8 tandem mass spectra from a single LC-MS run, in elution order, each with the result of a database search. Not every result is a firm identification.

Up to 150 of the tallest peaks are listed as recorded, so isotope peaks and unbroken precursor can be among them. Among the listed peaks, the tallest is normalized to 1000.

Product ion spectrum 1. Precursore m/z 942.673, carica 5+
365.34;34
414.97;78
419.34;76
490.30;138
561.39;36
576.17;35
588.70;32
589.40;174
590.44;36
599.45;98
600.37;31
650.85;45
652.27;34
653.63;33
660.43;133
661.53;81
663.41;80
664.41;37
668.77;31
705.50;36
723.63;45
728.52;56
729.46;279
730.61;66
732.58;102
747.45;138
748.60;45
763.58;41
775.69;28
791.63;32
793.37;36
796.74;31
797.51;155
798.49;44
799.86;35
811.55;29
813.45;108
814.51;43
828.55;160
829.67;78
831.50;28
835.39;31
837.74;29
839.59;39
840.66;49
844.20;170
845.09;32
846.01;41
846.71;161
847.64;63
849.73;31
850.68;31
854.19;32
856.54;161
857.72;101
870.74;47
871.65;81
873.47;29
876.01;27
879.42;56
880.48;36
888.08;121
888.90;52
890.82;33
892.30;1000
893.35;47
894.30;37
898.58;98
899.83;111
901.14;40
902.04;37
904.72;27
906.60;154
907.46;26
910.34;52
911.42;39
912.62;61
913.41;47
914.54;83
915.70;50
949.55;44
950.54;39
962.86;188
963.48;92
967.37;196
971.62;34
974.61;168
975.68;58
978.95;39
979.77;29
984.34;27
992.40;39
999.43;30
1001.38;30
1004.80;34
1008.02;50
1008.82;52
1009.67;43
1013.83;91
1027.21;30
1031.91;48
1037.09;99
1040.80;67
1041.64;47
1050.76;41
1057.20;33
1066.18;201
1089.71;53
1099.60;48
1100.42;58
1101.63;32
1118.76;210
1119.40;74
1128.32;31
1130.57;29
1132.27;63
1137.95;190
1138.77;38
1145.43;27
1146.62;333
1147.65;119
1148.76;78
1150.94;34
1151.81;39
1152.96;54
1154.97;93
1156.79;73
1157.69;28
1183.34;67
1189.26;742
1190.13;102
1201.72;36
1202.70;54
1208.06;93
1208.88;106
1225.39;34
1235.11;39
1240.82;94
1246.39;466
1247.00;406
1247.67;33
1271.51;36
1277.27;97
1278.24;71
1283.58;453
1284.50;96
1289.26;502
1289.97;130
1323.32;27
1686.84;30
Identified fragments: no assignments
ID: no confident match

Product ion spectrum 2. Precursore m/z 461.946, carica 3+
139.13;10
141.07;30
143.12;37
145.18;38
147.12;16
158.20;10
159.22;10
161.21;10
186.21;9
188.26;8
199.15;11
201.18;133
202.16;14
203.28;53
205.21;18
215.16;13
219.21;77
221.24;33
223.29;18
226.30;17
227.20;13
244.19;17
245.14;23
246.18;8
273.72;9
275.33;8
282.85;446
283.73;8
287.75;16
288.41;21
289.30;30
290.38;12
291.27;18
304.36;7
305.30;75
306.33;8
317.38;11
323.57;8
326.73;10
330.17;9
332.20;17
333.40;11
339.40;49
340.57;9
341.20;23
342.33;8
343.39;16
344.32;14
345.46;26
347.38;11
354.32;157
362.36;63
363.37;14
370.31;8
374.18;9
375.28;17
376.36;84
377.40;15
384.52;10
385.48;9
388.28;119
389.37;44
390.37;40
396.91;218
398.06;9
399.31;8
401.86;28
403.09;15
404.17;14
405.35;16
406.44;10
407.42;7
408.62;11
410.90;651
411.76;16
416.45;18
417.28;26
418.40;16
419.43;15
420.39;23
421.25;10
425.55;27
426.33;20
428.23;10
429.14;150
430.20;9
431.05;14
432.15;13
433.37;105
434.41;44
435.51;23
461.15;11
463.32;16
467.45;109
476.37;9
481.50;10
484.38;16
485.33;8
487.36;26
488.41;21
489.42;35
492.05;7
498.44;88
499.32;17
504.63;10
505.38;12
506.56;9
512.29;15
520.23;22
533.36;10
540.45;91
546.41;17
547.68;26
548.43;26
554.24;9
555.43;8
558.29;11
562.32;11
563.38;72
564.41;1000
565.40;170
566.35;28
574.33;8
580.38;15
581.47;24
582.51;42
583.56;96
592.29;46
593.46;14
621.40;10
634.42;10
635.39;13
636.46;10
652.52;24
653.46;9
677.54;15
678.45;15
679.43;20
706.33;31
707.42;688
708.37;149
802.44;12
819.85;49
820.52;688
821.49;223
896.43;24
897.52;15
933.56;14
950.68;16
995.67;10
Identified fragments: 564.41 (y2), 282.85 (y2^2+), 396.91 (y4^2+), 376.36 (b1), 592.29 (b3), 707.42 (b4), 354.32 (b4^2+), 820.52 (b5), 410.90 (b5^2+), 467.45 (b6^2+), 433.37 (y1-18), 377.40 (b1 M+1), 565.40 (y2 M+1), 593.46 (b3 M+1), 708.37 (b4 M+1), 821.49 (b5 M+1)
ID: [iTRAQ8plex]-ASEDIIK[iTRAQ8plex]
Assignment confidence: 55%
Next best: [iTRAQ8plex]-ASEDLLK[iTRAQ8plex] (confidence 5%); [iTRAQ8plex]-ASEDLIK[iTRAQ8plex] (confidence 5%)

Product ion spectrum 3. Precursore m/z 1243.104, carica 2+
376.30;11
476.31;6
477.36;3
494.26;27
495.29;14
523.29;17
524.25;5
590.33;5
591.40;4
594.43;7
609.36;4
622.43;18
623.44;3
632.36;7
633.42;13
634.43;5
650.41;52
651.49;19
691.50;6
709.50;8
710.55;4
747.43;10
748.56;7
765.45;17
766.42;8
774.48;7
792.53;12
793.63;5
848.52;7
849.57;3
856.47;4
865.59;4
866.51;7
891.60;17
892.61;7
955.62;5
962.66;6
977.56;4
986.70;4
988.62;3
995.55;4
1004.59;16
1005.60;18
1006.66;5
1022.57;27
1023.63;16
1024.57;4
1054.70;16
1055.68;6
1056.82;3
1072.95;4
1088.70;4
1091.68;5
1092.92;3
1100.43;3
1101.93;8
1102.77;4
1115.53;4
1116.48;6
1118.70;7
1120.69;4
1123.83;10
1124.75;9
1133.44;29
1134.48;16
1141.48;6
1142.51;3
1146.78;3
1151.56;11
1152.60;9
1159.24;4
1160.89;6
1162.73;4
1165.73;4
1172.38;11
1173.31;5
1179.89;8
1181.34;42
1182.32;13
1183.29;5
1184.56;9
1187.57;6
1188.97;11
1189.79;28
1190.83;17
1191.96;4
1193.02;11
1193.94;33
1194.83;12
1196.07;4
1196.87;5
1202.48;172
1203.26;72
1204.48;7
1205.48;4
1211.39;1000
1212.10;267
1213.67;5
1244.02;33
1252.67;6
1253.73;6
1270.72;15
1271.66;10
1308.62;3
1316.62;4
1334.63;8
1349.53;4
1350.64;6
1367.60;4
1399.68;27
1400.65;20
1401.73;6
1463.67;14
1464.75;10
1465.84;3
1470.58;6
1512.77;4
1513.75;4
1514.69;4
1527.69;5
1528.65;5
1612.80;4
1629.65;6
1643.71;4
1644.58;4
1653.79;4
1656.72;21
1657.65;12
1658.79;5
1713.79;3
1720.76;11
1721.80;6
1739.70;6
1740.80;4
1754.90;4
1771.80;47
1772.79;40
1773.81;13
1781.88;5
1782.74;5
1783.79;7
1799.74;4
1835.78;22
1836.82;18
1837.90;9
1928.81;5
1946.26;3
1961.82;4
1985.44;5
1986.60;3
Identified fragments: 494.26 (y4), 650.41 (y5), 1022.57 (y9), 1835.78 (b14), 1133.44 (y10-18), 651.49 (y5 M+1), 1023.63 (y9 M+1), 1836.82 (b14 M+1)
ID: [iTRAQ8plex]-AFVSM[Oxidation]VYSEEGAEDRTFAR
Assignment confidence: 90%
Next best: n/a
Elemental formula: C101[13C]7H165N28[15N]O36S | Monoisotopic mass: 2484.1898 Da | Share of listed intensity explained: 7% | Stretches of unproven order: A1-E10, G11-D14, T16-R19

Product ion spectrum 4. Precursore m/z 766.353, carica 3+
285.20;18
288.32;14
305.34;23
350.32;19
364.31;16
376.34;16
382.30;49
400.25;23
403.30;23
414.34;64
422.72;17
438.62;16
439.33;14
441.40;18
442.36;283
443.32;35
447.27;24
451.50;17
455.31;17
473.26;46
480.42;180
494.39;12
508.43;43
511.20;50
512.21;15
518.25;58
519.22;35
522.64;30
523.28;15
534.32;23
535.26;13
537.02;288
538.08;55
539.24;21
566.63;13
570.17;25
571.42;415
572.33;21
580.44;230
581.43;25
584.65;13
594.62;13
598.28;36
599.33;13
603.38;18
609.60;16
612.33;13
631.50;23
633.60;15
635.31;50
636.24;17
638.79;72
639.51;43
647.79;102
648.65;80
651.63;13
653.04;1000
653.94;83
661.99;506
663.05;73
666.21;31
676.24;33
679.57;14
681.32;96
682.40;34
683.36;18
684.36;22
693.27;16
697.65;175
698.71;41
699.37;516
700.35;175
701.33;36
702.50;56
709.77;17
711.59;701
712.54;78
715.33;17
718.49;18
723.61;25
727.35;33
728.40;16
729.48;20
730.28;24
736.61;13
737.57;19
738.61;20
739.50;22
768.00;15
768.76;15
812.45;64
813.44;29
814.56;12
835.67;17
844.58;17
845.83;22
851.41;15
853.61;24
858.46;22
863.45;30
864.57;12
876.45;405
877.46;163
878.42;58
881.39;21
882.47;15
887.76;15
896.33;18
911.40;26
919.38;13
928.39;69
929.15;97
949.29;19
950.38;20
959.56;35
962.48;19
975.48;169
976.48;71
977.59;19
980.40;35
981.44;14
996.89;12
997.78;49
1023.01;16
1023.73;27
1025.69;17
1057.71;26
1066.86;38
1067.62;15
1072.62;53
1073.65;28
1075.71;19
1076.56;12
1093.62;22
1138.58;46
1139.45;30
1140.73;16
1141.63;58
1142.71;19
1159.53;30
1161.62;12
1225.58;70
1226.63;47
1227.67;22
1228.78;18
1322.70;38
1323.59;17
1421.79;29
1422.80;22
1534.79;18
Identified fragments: no assignments
ID: no reliable match

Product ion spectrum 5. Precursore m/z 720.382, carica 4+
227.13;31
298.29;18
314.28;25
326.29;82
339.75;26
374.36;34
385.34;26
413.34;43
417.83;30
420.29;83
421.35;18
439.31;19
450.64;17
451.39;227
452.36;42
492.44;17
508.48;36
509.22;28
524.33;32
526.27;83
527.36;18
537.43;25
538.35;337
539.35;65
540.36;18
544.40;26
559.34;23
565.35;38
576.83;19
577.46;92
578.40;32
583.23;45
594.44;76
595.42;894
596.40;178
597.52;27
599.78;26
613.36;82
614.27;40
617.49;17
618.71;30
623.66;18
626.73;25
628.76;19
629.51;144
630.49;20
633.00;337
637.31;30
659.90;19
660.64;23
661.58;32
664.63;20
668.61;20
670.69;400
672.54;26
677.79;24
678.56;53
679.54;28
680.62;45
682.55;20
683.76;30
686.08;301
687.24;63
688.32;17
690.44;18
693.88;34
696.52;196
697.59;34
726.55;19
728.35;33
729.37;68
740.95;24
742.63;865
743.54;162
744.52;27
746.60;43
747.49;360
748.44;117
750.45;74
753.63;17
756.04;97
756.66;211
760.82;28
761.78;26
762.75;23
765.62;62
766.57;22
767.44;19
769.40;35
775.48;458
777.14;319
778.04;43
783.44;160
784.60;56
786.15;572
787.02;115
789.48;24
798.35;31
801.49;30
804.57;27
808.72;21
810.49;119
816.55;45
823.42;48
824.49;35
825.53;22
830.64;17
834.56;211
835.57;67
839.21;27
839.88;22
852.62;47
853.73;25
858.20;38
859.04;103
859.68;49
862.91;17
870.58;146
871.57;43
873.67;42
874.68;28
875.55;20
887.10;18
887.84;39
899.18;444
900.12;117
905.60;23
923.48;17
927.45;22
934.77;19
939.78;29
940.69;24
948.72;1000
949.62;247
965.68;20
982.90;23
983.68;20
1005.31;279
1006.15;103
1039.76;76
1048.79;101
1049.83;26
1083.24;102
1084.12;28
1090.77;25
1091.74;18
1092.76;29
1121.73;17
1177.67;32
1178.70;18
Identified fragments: no assignments
ID: unknown

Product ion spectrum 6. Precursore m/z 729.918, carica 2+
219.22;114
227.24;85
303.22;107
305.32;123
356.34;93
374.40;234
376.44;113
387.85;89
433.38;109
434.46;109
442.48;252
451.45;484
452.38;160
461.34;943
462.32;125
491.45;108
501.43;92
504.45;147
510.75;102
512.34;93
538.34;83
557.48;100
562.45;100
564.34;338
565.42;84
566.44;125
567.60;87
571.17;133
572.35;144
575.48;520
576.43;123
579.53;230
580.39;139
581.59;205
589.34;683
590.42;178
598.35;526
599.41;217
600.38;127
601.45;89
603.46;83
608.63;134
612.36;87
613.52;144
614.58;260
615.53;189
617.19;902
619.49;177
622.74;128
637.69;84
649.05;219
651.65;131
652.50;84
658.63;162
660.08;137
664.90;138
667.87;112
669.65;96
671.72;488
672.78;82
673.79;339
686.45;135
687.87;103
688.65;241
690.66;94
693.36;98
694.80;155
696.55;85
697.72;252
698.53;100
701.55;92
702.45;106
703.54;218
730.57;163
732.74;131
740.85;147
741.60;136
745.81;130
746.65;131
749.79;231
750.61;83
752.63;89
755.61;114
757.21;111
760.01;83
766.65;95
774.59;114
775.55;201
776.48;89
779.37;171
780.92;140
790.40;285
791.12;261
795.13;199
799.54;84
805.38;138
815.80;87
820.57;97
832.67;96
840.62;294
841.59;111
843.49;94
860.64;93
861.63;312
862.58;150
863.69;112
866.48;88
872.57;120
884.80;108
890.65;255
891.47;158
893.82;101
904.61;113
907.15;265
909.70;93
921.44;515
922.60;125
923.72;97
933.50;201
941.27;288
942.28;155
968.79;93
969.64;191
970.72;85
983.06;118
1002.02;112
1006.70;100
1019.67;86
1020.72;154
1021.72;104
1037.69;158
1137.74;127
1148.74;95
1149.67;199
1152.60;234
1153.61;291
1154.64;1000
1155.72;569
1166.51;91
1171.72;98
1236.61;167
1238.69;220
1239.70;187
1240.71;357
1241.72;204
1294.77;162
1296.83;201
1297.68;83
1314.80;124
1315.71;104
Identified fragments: no assignments
ID: unknown

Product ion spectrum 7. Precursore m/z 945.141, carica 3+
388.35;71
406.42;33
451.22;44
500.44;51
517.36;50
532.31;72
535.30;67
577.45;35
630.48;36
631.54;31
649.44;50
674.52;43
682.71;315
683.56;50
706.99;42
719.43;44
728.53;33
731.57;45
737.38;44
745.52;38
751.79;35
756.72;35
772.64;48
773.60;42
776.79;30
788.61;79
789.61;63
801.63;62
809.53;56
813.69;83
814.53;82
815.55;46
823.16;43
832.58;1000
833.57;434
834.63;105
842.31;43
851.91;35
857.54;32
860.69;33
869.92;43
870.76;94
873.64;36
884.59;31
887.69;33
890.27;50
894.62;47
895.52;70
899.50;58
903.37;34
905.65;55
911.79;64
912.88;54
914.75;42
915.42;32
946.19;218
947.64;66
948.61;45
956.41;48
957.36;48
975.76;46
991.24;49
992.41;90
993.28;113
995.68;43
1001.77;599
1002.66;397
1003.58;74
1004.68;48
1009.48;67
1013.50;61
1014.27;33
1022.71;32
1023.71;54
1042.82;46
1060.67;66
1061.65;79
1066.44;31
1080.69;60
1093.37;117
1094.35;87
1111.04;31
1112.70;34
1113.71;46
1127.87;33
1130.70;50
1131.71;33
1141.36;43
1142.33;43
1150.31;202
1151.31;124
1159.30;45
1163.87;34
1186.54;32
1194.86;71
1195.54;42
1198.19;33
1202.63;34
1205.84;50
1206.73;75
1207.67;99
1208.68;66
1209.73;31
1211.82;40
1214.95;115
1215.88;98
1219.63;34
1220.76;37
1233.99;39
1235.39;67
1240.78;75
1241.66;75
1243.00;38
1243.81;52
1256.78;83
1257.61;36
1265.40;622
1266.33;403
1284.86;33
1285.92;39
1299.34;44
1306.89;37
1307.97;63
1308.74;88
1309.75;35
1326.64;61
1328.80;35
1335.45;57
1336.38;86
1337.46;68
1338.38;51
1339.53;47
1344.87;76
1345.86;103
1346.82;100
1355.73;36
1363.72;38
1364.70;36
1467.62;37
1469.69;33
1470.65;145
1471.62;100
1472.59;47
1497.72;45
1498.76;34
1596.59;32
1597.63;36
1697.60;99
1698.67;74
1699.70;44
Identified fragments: 630.48 (y6), 832.58 (y8), 1060.67 (y10), 1207.67 (y11), 1363.72 (y12), 682.71 (y12^2+), 1214.95 (y21^2+), 535.30 (b2), 649.44 (b3), 809.53 (b4), 1009.48 (b6), 1256.78 (b8), 1355.73 (b9), 1470.65 (b10), 813.69 (b11^2+), 1001.77 (b14^2+), 1345.86 (y12-18), 992.41 (b6-17 or b14-18^2+), 1093.37 (y19^2+ or b16-18^2+), 1150.31 (y20^2+ or b17-18^2+), 833.57 (y8 M+1), 1208.68 (y11 M+1), 1257.61 (b8 M+1), 1346.82 (y12-18 M+1), 1364.70 (y12 M+1), 1471.62 (b10 M+1)
ID: [iTRAQ8plex]-TENC[Carbamidomethyl]LSSC[Carbamidomethyl]VDRFIDTTLAITGR
Assignment confidence: 99%
Next best: n/a
Elemental formula: C111[13C]7H197N34[15N]O41S2 | Monoisotopic mass: 2832.4053 Da | Share of listed intensity explained: 35% | Stretches of unproven order: L5-S6, S7-C8, I13-D14, L17-R22

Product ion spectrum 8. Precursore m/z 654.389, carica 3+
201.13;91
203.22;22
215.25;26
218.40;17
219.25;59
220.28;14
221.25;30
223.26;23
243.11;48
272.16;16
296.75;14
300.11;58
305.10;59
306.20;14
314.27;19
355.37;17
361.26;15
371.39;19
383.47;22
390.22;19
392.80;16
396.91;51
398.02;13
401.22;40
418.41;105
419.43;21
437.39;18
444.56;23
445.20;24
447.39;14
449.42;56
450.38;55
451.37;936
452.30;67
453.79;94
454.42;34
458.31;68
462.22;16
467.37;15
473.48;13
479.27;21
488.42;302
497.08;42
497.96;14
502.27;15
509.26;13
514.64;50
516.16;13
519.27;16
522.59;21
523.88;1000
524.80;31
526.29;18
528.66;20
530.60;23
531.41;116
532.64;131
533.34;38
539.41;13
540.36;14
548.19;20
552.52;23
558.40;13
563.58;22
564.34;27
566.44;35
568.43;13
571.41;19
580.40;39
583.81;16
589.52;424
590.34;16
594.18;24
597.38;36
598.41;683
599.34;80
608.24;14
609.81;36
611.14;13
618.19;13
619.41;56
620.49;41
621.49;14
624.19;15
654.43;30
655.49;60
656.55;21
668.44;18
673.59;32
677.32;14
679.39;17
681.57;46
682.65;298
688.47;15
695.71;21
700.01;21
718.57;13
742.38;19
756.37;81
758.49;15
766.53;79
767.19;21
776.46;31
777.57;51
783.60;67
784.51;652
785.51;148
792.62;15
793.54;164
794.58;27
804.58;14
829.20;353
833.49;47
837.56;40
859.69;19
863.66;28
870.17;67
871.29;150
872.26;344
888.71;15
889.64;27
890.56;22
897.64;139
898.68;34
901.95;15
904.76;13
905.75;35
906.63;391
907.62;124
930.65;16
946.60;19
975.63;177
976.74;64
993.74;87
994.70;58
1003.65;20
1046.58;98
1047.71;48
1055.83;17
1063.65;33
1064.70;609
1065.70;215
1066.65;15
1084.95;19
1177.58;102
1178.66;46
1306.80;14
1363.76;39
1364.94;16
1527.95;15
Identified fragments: 451.37 (y1), 598.41 (y2), 784.51 (y4), 897.64 (y5), 418.41 (b1), 531.41 (b2), 793.54 (b4), 906.63 (b5), 453.79 (b5^2+), 993.74 (b6), 1064.70 (b7), 532.64 (b7^2+), 589.52 (b8^2+), 1363.76 (b10), 682.65 (b10^2+), 756.37 (b11^2+), 766.53 (y4-18), 975.63 (b6-18), 488.42 (b6-18^2+), 1046.58 (b7-18), 523.88 (b7-18^2+), 419.43 (b1 M+1), 452.30 (y1 M+1), 599.34 (y2 M+1), 785.51 (y4 M+1), 794.58 (b4 M+1), 898.68 (y5 M+1), 907.62 (b5 M+1), 976.74 (b6-18 M+1), 994.70 (b6 M+1), 1047.71 (b7-18 M+1), 1065.70 (b7 M+1), 1364.94 (b10 M+1)
ID: [iTRAQ8plex]-IIDFLSALEGFK[iTRAQ8plex]
Assignment confidence: 99%
Next best: n/a
Elemental formula: C79[13C]14H149N19[15N]2O24 | Monoisotopic mass: 1960.1495 Da | Share of listed intensity explained: 65% | Stretches of unproven order: D3-F4, E9-G10

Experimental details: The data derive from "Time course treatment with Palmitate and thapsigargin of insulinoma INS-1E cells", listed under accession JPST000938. Species: Rattus rattus. Rat INS-1E insulinoma cells were treated with palmitate or thapsigargin over a time course (0, 4, 16, 24 h) in biological duplicate, each set labelled with iTRAQ 8-plex. The study maps the beta-cell proteome response to lipotoxicity and ER stress. Cleavage enzyme: trypsin. The spectra come from LTQ Orbitrap Velos, and fragmentation was by CID. Expect fragment mass errors of up to 0.5 m/z.